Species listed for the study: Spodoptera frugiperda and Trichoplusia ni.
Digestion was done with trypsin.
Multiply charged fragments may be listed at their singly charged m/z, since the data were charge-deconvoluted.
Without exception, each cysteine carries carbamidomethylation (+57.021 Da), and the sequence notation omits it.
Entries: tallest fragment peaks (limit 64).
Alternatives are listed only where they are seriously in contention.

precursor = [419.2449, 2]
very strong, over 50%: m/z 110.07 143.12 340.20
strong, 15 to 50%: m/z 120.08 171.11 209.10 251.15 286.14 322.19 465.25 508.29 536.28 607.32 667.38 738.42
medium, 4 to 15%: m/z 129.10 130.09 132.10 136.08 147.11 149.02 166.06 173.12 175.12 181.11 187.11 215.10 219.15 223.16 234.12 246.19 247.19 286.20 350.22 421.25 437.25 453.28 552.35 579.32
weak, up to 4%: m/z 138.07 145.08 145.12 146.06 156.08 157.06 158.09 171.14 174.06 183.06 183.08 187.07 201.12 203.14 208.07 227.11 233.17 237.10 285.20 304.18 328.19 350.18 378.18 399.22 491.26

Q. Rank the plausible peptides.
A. VADVLHAL (prob. 0.99)

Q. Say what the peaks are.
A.
- 110.07: imm(H)
- 132.10: y1
- 143.12: a2
- 171.11: b2
- 181.11: int HA-CO
- 187.07: int AD
- 187.11: int DV-CO
- 203.14: y2
- 209.10: int HA
- 215.10: int DV
- 223.16: int LH-CO
- 251.15: int LH
- 286.14: b3
- 322.19: y3-H2O
- 328.19: int DVL
- 340.20: y3
- 350.22: int VLH
- 399.22: int ADVL
- 421.25: int VLHA
- 453.28: y4
- 465.25: int DVLH
- 552.35: y5
- 667.38: y6
- 738.42: y7

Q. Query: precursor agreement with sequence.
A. Theoretical m/z = 419.2451, thus error = -0.4 ppm.

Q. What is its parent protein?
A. Importin-5 (LOC118262844, A0A2H1V8C6, Spodoptera frugiperda), residues 852 to 859 (not unique: other genes encoding it, 2).

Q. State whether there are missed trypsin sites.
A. None present.